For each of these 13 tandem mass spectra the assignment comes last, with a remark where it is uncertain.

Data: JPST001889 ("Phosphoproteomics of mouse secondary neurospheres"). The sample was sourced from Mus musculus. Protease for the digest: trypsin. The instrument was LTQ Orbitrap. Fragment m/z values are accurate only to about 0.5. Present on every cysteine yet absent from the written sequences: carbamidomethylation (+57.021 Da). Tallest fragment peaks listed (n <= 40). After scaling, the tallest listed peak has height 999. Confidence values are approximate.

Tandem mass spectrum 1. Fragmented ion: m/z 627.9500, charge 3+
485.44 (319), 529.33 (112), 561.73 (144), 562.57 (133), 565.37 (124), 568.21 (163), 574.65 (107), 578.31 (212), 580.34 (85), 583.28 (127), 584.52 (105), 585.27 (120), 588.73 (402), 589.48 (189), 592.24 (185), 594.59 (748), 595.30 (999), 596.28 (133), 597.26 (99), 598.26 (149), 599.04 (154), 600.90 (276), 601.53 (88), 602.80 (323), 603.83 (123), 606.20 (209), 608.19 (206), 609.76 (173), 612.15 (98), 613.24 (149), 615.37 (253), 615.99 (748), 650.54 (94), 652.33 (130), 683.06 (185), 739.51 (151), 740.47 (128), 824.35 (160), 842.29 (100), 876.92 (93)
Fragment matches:
- 485.44: y4
- 652.33: y5
- 824.35: y7
- 568.21: y10 2+
- 683.06: y12 2+
- 739.51: y13 2+
- 876.92: y16 2+
- 529.33: b11 2+
- 615.37: b13 2+
- 595.30: precursor-H3PO4 3+
Proposed sequence: AGAGM[Oxidation]ITQHSSTAS[Phospho]PVNR isolated at M+1
Confidence in the match: 0.80
Other candidates: anything else (prob. 0.20)

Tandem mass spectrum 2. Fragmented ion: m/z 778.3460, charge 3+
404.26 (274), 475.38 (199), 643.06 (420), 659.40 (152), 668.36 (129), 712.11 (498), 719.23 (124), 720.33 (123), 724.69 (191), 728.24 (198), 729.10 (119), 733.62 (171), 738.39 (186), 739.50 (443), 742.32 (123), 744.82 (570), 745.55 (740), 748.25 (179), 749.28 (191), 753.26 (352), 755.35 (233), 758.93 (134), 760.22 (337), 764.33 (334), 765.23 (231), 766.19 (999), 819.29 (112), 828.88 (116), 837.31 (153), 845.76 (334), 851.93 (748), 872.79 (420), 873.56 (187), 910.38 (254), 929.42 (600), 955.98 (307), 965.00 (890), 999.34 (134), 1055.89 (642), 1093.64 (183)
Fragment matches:
- 404.26: y4
- 475.38: y5
- 659.40: y7
- 668.36: y14 2+
- 712.11: y15 2+
- 845.76: y18 2+
- 643.06: b6
- 910.38: b9
- 837.31: b17 2+
- 872.79: b18 2+
- 929.42: b19 2+
- 965.00: b20 2+
- 1093.64: b23 2+
- 724.69: b16-H3PO4 2+
- 764.33: b16-H2O 2+
- 955.98: b20-H2O 2+
- 745.55: precursor-H3PO4 3+
Proposed sequence: TSGS[Phospho]DDPGLSSSTDSAQALASLGK isolated at M+1
Confidence in the match: 0.40
Other candidates: TS[Phospho]GSDDPGLSSSTDSAQALASLGK isolated at M+1 (prob. 0.35); T[Phospho]SGSDDPGLSSSTDSAQALASLGK isolated at M+1 (prob. 0.15)

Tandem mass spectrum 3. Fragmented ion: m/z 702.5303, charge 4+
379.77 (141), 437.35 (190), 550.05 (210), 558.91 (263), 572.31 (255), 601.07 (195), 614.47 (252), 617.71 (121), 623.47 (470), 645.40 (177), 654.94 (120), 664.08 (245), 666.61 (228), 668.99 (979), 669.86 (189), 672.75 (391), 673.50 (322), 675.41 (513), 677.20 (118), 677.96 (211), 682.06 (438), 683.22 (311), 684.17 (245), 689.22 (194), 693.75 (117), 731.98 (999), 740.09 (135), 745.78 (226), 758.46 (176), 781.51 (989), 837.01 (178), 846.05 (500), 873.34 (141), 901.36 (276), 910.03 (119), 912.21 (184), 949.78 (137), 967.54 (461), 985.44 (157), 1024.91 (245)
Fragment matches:
- 677.20: y6
- 617.71: y9 2+
- 675.41: y10 2+
- 731.98: y11 2+
- 781.51: y12 2+
- 846.05: y13 2+
- 910.03: y14 2+
- 967.54: y15 2+
- 645.40: y15 3+
- 1024.91: y16 2+
- 745.78: y17 3+
- 572.31: b6
- 758.46: b7
- 379.77: b7 2+
- 873.34: b8
- 437.35: b8 2+
- 558.91: b10 2+
- 623.47: b11 2+
- 672.75: b12 2+
- 837.01: y13-H2O 2+
- 614.47: b11-H2O 2+
Proposed sequence: GRADGDWDDQEVLDY[Phospho]FS[Phospho]DKESAK isolated at M+1
Confidence in the match: 0.35
Other candidates: GRADGDWDDQEVLDYFS[Phospho]DKES[Phospho]AK isolated at M+1 (prob. 0.35); GRADGDWDDQEVLDY[Phospho]FSDKES[Phospho]AK isolated at M+1 (prob. 0.20)

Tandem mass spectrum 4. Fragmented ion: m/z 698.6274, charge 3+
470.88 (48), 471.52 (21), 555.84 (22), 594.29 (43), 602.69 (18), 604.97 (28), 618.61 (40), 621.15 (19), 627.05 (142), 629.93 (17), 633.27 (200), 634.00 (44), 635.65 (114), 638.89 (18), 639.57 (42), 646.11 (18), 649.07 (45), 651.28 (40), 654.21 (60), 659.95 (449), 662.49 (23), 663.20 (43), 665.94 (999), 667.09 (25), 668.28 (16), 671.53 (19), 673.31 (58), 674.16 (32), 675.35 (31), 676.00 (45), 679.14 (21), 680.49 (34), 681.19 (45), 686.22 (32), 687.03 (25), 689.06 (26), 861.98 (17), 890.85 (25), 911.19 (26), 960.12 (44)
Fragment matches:
- 470.88: y8 2+
- 604.97: y10 2+
- 960.12: b16 2+
- 555.84: y10-H3PO4 2+
- 634.00: b11-H3PO4 2+
- 911.19: b16-H3PO4 2+
- 665.94: precursor-H3PO4 3+
Proposed sequence: S[Phospho]QGCSRETS[Phospho]PNRIGLDR isolated at M+1
Confidence in the match: 0.30
Other candidates: SQGCS[Phospho]RETS[Phospho]PNRIGLDR isolated at M+1 (prob. 0.15); anything else (prob. 0.55)

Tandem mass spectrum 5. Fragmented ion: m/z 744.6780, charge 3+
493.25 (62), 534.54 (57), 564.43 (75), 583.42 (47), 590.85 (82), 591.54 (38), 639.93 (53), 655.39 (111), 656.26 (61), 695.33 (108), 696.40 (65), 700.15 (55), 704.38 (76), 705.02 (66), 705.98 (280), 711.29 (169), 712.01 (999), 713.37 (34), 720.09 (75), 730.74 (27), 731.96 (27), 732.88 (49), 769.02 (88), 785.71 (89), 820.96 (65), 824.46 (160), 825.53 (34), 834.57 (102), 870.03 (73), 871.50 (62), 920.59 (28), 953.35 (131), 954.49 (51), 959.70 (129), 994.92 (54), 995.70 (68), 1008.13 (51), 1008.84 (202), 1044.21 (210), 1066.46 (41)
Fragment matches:
- 493.25: y5
- 564.43: y6
- 711.29: y7
- 834.57: b14 2+
- 870.03: b15 2+
- 920.59: b16 2+
- 785.71: b14-H3PO4 2+
- 820.96: b15-H3PO4 2+
- 871.50: b16-H3PO4 2+
- 655.39: a6
- 712.01: precursor-H3PO4 3+
Proposed sequence: KAPKEELAS[Phospho]DLEEM[Oxidation]ATSSAK isolated at M+1
Confidence in the match: 0.40
Other candidates: anything else (prob. 0.60)

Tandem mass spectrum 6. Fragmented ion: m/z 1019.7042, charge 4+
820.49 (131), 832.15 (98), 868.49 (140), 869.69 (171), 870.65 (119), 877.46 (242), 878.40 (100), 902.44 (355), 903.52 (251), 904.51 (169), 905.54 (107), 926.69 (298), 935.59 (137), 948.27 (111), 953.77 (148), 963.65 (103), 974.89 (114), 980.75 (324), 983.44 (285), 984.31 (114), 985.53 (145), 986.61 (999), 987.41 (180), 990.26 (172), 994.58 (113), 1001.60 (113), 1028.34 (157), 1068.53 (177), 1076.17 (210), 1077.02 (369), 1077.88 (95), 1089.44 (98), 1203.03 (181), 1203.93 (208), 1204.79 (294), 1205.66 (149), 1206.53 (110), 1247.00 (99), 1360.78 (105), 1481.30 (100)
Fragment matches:
- 877.46: y13 2+
- 986.61: y15 2+
- 1360.78: y23 2+
- 868.49: b9
Proposed sequence: LGTPEANGQEENDLPPGTPDAFAQLLTCPYCDRGY[Phospho]K isolated at M+1
Confidence in the match: 0.20
Other candidates: LGTPEANGQEENDLPPGTPDAFAQLLTCPY[Phospho]CDRGYK isolated at M+1 (prob. 0.10); LGTPEANGQEENDLPPGTPDAFAQLLT[Phospho]CPYCDRGYK isolated at M+1 (prob. 0.05); LGTPEANGQEENDLPPGT[Phospho]PDAFAQLLTCPYCDRGYK isolated at M+1 (prob. 0.05); anything else (prob. 0.60)

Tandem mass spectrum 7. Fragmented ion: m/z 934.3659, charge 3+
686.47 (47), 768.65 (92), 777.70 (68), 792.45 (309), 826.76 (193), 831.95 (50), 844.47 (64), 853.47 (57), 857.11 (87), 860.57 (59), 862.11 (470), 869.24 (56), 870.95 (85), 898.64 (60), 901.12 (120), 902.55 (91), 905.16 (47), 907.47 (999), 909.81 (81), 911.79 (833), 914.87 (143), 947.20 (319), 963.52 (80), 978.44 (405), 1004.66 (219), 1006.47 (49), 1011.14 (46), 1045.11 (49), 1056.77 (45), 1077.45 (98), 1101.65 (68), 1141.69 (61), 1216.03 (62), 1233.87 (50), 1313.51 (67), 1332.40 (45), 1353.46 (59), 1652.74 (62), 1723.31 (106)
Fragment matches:
- 792.45: y6
- 907.47: y7
- 978.44: y8
- 1077.45: y9
- 1353.46: b11
- 1652.74: b14
- 826.76: b14 2+
- 862.11: b15 2+
- 911.79: b16 2+
- 947.20: b17 2+
- 1313.51: b23 2+
- 777.70: b14-H3PO4 2+
- 853.47: b15-H2O 2+
- 898.64: b17-H3PO4 2+
- 1004.66: b19-H3PO4 2+
Proposed sequence: DFSS[Phospho]QDSFDDELDAAVADPDEFER isolated at M+1
Confidence in the match: 0.30
Other candidates: DFS[Phospho]SQDSFDDELDAAVADPDEFER isolated at M+1 (prob. 0.30); DFSSQDS[Phospho]FDDELDAAVADPDEFER isolated at M+1 (prob. 0.30)

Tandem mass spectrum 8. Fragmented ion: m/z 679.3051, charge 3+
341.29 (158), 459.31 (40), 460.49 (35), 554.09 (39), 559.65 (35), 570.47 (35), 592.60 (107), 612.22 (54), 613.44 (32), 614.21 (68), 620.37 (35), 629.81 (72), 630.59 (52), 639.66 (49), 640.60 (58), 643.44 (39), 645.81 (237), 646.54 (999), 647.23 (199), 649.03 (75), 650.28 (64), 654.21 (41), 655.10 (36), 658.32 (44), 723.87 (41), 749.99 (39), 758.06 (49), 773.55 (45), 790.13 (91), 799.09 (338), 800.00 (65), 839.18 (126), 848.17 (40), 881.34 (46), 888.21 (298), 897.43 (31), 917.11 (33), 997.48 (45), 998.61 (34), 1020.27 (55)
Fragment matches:
- 341.29: y3
- 650.28: y5
- 459.31: y8 2+
- 888.21: y14 2+
- 592.60: y14 3+
- 773.55: y13-H3PO4 2+
- 799.09: b13-H3PO4 2+
- 839.18: y14-H3PO4 2+ or b13-H2O 2+
- 646.54: precursor-H3PO4 3+
Proposed sequence: FLMECRNS[Phospho]PVAKT[Phospho]PPK isolated at M+1
Confidence in the match: 0.65
Other candidates: anything else (prob. 0.35)

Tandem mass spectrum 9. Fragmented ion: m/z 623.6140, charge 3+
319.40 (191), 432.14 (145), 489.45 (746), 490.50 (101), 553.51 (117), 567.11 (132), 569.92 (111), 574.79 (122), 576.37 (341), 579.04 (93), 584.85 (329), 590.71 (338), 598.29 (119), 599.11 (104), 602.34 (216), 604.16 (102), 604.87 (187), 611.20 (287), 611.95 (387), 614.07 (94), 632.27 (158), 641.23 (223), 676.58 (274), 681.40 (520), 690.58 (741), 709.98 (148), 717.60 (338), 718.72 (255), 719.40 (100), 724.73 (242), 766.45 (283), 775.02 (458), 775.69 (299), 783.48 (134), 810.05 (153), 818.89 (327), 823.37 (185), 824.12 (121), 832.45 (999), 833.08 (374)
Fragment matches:
- 319.40: y3
- 489.45: y5
- 602.34: y6
- 717.60: y7
- 641.23: y12 2+
- 724.73: y13 2+
- 775.02: y14 2+
- 832.45: y15 2+
- 576.37: b10 2+
- 690.58: b12 2+
- 818.89: b15 2+
- 584.85: b11-H3PO4 2+
- 709.98: b13-H2O 2+
- 810.05: b15-H2O 2+
- 590.71: precursor-H3PO4 3+
- 490.50: y5 isotope
Proposed sequence: GFDTS[Phospho]PEHSLDLGISGR isolated at M+1
Confidence in the match: 0.60
Other candidates: GFDTSPEHS[Phospho]LDLGISGR isolated at M+1 (prob. 0.30)

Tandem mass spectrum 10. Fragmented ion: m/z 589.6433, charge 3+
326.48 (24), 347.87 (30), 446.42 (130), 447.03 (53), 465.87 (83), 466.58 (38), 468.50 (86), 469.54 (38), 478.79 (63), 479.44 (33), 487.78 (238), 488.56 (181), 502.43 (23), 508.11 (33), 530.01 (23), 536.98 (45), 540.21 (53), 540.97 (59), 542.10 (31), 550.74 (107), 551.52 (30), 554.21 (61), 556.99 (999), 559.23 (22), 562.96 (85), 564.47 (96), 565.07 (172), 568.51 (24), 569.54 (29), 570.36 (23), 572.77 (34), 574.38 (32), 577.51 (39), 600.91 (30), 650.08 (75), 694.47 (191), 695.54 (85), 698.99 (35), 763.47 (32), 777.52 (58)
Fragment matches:
- 468.50: y4
- 694.47: y6
- 502.43: y8 2+
- 763.47: b7
- 446.42: b8 2+
- 777.52: y7-H3PO4
- 487.78: b9-H3PO4 2+
- 600.91: b11-H3PO4 2+
- 556.99: precursor-H3PO4 3+
- 695.54: y6 isotope
Proposed sequence: RAEVLGHKT[Phospho]PEPVPR isolated at M+1
Confidence in the match: 0.99
Other candidates: none found

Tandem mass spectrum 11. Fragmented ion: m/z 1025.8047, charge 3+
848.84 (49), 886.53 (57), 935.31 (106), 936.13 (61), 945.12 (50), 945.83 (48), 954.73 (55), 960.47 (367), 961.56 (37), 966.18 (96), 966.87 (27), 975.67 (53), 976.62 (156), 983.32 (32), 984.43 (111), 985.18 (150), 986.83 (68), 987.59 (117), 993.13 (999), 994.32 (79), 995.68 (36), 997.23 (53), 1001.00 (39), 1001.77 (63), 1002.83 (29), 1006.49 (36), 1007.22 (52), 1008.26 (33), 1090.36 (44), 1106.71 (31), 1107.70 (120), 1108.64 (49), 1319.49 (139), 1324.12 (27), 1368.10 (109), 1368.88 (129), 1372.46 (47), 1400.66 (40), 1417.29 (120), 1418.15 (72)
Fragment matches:
- 984.43: y17 2+
- 1368.88: y24 2+
- 1417.29: y25 2+
- 1107.70: b10
- 987.59: b17 2+
- 1368.10: y25-H3PO4 2+
- 976.62: b9-H2O
- 1319.49: y23 2+ or y24-H3PO4 2+
- 993.13: precursor-H3PO4 3+
- 1108.64: b10 isotope
Proposed sequence: IKPVTENLVLPS[Phospho]HTGFCQSSGDEALS[Phospho]K isolated at M+1
Confidence in the match: 0.25
Other candidates: IKPVTENLVLPS[Phospho]HTGFCQSS[Phospho]GDEALSK isolated at M+1 (prob. 0.15); IKPVTENLVLPS[Phospho]HTGFCQS[Phospho]SGDEALSK isolated at M+1 (prob. 0.10); IKPVTENLVLPSHT[Phospho]GFCQSSGDEALS[Phospho]K isolated at M+1 (prob. 0.10); anything else (prob. 0.40)

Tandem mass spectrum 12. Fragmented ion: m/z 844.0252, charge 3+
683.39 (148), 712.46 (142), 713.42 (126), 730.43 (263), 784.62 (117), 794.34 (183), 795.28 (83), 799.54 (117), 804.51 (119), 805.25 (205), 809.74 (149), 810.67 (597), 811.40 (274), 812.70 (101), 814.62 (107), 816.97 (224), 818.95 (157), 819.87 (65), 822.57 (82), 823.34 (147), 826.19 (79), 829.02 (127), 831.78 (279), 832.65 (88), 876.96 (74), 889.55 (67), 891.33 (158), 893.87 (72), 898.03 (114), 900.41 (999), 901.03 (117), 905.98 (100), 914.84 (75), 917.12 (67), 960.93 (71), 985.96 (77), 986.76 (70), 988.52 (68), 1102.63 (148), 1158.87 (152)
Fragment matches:
- 683.39: y6
- 900.41: y17 2+
- 730.43: b7
- 816.97: b16 2+
- 914.84: b18-H2O 2+
- 810.67: precursor-H3PO4 3+
Proposed sequence: ENGSDNLPPS[Phospho]PGSGDQTLPDHAPF isolated at M+1
Confidence in the match: 0.50
Other candidates: ENGSDNLPPSPGS[Phospho]GDQTLPDHAPF isolated at M+1 (prob. 0.05); anything else (prob. 0.45)

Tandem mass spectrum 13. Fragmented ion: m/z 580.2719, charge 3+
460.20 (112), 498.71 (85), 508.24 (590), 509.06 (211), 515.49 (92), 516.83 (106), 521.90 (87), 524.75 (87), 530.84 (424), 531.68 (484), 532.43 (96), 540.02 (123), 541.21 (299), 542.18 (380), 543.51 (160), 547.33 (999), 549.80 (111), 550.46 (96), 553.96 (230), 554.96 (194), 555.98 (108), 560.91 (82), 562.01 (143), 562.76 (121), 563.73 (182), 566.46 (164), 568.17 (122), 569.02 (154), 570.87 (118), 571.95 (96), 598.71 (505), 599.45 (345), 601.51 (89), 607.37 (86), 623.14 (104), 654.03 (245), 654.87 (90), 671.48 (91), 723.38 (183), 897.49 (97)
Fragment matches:
- 543.51: y5
- 542.18: b6
- 598.71: y10 2+ or b11 2+
- 723.38: b7 or y7-H3PO4
- 547.33: precursor-H3PO4 3+
Proposed sequence: VQGTGVT[Phospho]PPPT[Phospho]PLGTR isolated at M+1
Confidence in the match: 0.55
Other candidates: VQGTGVT[Phospho]PPPTPLGT[Phospho]R isolated at M+1 (prob. 0.15); anything else (prob. 0.30)